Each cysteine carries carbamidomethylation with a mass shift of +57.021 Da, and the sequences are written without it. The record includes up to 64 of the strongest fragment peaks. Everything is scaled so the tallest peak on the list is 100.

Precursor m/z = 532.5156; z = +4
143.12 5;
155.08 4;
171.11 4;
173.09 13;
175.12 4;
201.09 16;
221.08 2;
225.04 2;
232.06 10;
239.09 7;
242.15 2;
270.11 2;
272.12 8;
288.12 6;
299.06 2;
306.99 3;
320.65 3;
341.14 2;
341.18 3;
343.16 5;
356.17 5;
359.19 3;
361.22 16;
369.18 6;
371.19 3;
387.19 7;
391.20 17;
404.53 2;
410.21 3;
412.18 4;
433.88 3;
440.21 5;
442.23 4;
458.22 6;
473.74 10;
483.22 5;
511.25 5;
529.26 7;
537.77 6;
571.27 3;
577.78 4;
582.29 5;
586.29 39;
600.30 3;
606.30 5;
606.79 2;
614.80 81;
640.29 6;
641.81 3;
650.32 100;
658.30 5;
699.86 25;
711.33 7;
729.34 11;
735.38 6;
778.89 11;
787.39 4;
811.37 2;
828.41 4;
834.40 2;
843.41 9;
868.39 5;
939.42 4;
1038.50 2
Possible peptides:
1. AEAAVESAVAGPQGREQDVSR, 99%
Mods: none
Theoretical neutral mass: 2126.0352 Da
Matched intensity: 82%
Backbone bonds with an ion: 14 of 20
Protein: Sedoheptulokinase (SHPK, Q9UHJ6)
Organism: Homo sapiens
Order taken from the database: A1-E2, G14-D18, V19-S20
Fragment annotation: 175.12 = y1, 361.22 = y3, 473.74 = y8 2+, 537.77 = y9 2+, 586.29 = y10 2+, 391.20 = y10 3+, 614.80 = y11 2+, 410.21 = y11 3+, 650.32 = y12 2+, 433.88 = y12 3+, 699.86 = y13 2+, 735.38 = y14 2+, 778.89 = y15 2+, 843.41 = y16 2+, 201.09 = b2, 272.12 = b3, 343.16 = b4, 442.23 = b5, 571.27 = b6, 658.30 = b7, 729.34 = b8, 828.41 = b9, 529.26 = y9-NH3 2+, 577.78 = y10-NH3 2+, 606.30 = y11-NH3 2+, 641.81 = y12-NH3 2+, 834.40 = y16-H2O 2+, 640.29 = b7-H2O, 711.33 = b8-H2O, 173.09 = a2, 143.12 = int AV-CO, 155.08 = int GP, 171.11 = int AV, 242.15 = int AAV, 270.11 = int ESA-H2O, 288.12 = int ESA, 371.19 = int EAAV, 387.19 = int AVES

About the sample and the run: Species: Homo sapiens. Proteins were subjected to digestion with trypsin. Frag. method: HCD.